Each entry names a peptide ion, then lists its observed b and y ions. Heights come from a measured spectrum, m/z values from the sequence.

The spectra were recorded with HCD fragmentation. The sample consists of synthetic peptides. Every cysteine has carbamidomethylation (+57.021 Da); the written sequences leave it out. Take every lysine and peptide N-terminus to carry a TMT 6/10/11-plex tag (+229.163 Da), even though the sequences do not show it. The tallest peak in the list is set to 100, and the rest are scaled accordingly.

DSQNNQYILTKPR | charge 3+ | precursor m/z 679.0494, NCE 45
175.119:46 [y1],
272.172:80 [y2],
315.218:3 [y3²⁺],
345.197:100 [b1],
365.742:6 [y4²⁺],
422.284:8 [y5²⁺],
432.229:73 [b2],
478.826:5 [y6²⁺],
560.288:73 [b3],
624.387:1 [y8²⁺],
629.430:8 [y3],
674.331:52 [b4],
730.477:17 [y4],
788.374:33 [b5],
843.561:28 [y5],
916.432:23 [b6],
931.015:2 [b12²⁺],
956.645:21 [y6],
1079.495:7 [b7],
1119.709:14 [y7],
1192.580:3 [b8],
1247.767:3 [y8],
1361.810:1 [y9],
1475.853:1 [y10]

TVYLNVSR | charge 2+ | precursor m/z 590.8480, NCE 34
175.119:97 [y1],
262.151:11 [y2],
331.218:46 [b1],
361.219:7 [y3],
430.286:46 [b2],
475.262:9 [y4],
588.346:18 [y5],
593.350:69 [b3],
706.434:53 [b4],
751.410:39 [y6],
820.477:100 [b5],
850.478:46 [y7],
919.545:34 [b6],
1006.577:32 [b7]

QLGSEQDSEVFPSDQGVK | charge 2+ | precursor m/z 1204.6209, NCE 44
358.229:100 [b1],
376.276:55 [y1],
471.313:27 [b2],
475.344:10 [y2],
528.334:24 [b3],
532.366:20 [y3],
615.366:19 [b4],
660.424:15 [y4],
744.409:18 [b5],
775.451:6 [y5],
862.483:5 [y6],
872.468:9 [b6],
959.536:17 [y7],
987.494:25 [b7],
1074.526:12 [b8],
1106.604:4 [y8],
1203.569:16 [b9],
1302.637:3 [b10]

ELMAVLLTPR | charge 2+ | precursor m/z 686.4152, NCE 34
175.119:25 [y1],
272.172:47 [y2],
359.213:100 [b1],
373.219:17 [y3],
472.297:47 [b2],
486.303:9 [y4],
599.388:17 [y5],
603.337:34 [b3],
674.374:49 [b4],
698.456:15 [y6],
769.493:25 [y7],
773.443:66 [b5],
886.527:53 [b6],
900.534:26 [y8],
999.611:23 [b7],
1013.618:34 [y9],
1100.659:15 [b8]

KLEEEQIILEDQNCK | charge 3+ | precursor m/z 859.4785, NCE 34
294.218:1 [b1²⁺],
376.276:9 [y1],
415.281:5 [b3²⁺],
479.802:6 [b4²⁺],
536.306:10 [y2],
544.324:18 [b5²⁺],
587.428:2 [b1],
608.353:100 [b6²⁺],
650.349:11 [y3],
664.895:67 [b7²⁺],
700.512:1 [b2],
721.437:32 [b8²⁺],
777.979:7 [b9²⁺],
778.408:9 [y4],
829.555:2 [b3],
842.500:3 [b10²⁺],
893.435:11 [y5],
900.014:4 [b11²⁺],
958.597:2 [b4],
1022.477:11 [y6],
1087.640:3 [b5],
1135.562:9 [y7],
1215.698:5 [b6],
1248.646:4 [y8],
1328.783:2 [b7]

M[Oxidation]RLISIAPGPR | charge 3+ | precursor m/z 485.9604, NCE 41
175.119:37 [y1],
213.627:22 [y4²⁺],
249.145:3 [y5²⁺],
267.157:5 [b2²⁺],
272.172:9 [y2],
329.193:19 [y3],
377.206:2 [b1],
380.241:1 [b4²⁺],
423.757:5 [b5²⁺],
426.246:100 [y4],
497.283:57 [y5],
515.818:5 [b7²⁺],
540.338:36 [y10²⁺],
592.855:1 [b9²⁺],
610.367:30 [y6],
646.391:2 [b3],
697.399:59 [y7],
810.483:24 [y8],
923.567:18 [y9]